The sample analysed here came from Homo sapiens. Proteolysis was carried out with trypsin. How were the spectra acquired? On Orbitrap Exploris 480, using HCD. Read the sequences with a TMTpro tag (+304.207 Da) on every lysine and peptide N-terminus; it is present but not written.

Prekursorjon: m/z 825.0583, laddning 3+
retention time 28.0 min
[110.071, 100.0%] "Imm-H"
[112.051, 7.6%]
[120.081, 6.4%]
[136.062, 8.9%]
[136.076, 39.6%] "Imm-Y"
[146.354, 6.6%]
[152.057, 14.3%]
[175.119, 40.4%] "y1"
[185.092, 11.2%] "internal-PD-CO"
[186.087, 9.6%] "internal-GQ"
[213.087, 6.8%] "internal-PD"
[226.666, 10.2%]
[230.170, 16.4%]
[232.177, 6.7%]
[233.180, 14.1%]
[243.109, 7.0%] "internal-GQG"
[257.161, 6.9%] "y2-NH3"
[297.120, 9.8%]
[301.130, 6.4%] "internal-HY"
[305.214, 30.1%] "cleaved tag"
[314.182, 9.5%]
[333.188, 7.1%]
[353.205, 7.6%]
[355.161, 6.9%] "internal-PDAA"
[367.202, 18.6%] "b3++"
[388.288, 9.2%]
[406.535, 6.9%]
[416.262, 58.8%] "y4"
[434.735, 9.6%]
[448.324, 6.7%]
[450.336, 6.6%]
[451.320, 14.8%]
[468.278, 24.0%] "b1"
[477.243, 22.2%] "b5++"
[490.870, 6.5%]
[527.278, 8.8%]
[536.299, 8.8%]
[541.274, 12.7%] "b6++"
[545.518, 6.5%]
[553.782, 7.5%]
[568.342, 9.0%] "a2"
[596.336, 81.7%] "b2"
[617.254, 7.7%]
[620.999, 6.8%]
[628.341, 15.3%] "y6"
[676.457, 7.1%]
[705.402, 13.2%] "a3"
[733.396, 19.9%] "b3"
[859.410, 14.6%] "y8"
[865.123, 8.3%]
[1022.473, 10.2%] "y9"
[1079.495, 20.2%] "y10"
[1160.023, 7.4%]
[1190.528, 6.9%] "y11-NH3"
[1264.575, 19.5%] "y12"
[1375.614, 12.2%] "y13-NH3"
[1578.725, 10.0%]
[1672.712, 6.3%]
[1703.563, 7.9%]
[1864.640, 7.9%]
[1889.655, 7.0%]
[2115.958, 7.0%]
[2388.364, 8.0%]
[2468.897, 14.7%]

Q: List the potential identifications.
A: YQHYGQQGQGYCQPDAAVR (99%)